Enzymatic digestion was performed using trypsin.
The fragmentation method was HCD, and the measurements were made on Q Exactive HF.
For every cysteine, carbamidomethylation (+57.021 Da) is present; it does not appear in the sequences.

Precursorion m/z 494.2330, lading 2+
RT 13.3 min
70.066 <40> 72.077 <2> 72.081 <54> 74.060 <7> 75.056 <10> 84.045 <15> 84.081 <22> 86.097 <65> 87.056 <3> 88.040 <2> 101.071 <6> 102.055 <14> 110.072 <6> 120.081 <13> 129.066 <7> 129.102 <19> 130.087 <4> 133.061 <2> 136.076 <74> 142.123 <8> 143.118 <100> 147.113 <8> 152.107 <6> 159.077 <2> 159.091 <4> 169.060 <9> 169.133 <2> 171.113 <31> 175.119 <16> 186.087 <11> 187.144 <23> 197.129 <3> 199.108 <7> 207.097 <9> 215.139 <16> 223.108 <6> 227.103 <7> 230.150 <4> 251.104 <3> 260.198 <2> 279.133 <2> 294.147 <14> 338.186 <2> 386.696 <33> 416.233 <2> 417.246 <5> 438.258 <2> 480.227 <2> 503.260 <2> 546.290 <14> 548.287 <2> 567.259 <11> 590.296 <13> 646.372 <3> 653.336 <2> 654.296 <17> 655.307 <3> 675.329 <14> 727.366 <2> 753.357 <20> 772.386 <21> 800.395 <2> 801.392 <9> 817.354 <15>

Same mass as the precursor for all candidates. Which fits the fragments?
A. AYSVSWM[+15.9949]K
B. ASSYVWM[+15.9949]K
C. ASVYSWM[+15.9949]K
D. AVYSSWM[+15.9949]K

AVYSSWM[+15.9949]K (D). Count of matched b and y ions: 5 for A, 4 for B, 5 for C and 7 for D.

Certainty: very strong, 99%
Fragment ions: 147.11 -> y1, 294.15 -> y2, 480.23 -> y3, 567.26 -> y4, 654.30 -> y5, 817.35 -> y6, 171.11 -> b2, 129.10 -> y1-H2O, 130.09 -> y1-NH3, 230.15 -> y2-CH4SO, 503.26 -> y4-CH4SO, 590.30 -> y5-CH4SO, 753.36 -> y6-CH4SO, 143.12 -> a2, 72.08 -> Imm-V, 84.08 -> Imm-K-NH3, 136.08 -> Imm-Y, 159.09 -> Imm-W